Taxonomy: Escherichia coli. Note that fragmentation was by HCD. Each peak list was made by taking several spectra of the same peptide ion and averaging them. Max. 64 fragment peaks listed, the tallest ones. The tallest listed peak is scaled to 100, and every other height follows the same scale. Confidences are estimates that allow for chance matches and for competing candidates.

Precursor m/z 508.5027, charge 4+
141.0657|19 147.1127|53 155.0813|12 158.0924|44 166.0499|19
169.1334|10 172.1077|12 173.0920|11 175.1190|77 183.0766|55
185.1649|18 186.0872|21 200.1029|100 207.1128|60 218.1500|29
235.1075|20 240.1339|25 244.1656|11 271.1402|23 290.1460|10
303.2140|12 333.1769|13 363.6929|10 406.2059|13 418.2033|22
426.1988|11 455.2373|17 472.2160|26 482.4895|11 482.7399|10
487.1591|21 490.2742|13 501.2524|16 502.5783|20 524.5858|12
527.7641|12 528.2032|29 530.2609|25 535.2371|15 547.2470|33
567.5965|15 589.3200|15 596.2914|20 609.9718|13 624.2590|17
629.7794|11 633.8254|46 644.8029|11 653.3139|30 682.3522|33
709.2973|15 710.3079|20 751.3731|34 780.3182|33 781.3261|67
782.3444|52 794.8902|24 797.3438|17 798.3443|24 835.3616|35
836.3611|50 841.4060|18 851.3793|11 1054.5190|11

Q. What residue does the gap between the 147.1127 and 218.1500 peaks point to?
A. Peak-to-peak difference 71.0373; matches alanine (A), residue mass 71.0371.

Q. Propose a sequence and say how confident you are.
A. NAEKSPVNHNVDHEEIAK
Reliability: 99%

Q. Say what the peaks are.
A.
147.11,y1
158.09,a2
186.09,b2
218.15,y2
363.69,b7++
426.20,b4-NH3
501.25,y13+++
527.76,y9++
530.26,b5
567.60,b15+++
589.32,y5
596.29,y10++
644.80,b12-NH3++
653.31,b12++
751.37,y13++
794.89,y14++
841.41,y7
1054.52,y9

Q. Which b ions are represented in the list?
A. b2, b5, b7, b12 and b15.

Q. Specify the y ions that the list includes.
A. y1, y2, y5, y7, y9, y10, y13 and y14.